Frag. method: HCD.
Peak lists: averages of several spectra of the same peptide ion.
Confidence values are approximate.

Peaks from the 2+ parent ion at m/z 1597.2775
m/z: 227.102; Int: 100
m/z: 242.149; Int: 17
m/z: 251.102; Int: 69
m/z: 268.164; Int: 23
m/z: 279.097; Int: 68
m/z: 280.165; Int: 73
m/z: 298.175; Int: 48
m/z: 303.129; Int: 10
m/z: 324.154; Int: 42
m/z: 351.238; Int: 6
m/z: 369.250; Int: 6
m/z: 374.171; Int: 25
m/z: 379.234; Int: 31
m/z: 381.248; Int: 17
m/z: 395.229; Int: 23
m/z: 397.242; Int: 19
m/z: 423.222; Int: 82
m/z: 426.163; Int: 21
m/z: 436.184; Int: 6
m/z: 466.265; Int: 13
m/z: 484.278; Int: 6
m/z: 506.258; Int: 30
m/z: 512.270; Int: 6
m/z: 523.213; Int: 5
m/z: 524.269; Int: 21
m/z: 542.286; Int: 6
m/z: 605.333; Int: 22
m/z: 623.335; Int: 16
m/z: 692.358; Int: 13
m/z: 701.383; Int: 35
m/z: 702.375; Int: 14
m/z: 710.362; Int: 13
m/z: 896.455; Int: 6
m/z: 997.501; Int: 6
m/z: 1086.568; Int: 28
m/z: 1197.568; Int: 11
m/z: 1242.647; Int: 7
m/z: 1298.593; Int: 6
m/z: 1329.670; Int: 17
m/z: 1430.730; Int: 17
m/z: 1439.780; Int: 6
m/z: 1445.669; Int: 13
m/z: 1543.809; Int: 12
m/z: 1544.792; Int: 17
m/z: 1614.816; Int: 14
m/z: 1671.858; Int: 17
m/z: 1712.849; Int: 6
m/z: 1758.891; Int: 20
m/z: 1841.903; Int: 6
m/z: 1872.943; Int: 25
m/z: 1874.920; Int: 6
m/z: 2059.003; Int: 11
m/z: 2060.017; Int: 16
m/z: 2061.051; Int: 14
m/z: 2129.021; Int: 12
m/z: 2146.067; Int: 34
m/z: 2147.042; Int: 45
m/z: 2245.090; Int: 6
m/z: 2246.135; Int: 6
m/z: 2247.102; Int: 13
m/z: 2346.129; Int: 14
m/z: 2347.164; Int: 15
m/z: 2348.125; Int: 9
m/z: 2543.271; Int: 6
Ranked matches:
1. DYFPEPVTVSWNSGALTSGVHTFPAVLQSS (0.99)
Mods: none; Calculated mass: 3192.5404 Da; Backbone bonds with an ion: 18 of 29; Order taken from the database: D1-Y2, E5-V9, G19-V20, P24-S29
Assigned peaks: 423.222 = internal PEPV, 280.165 = internal PVT-H2O, 251.102 = a2, 279.097 = b2, 298.175 = internal PVT, 2147.042 = y21 isotope, 324.154 = internal PEP, 701.383 = y7, 2146.067 = y21, 1086.568 = y10, 1872.943 = y19, 374.171 = internal FPE, 268.164 = internal PAV, 426.163 = b3, 524.269 = internal PEPVT, 1758.891 = y18, 397.242 = internal PVTV, 1329.670 = y13, 1430.730 = y14, 1671.858 = y17, 381.248 = internal PAVL, 1544.792 = b29++, 242.149 = internal GAL, 623.335 = internal PEPVTV, 2060.017 = y20 isotope, 2347.164 = b22 isotope, 2346.129 = b22, 1614.816 = y16, 702.375 = y7 isotope, 2061.051 = y20 2nd isotope, 1543.809 = y15, 2129.021 = y21-NH3, 2059.003 = y20, 303.129 = y3-H2O, 1242.647 = y12, 484.278 = internal PVTVS, 2245.090 = b21, 523.213 = b4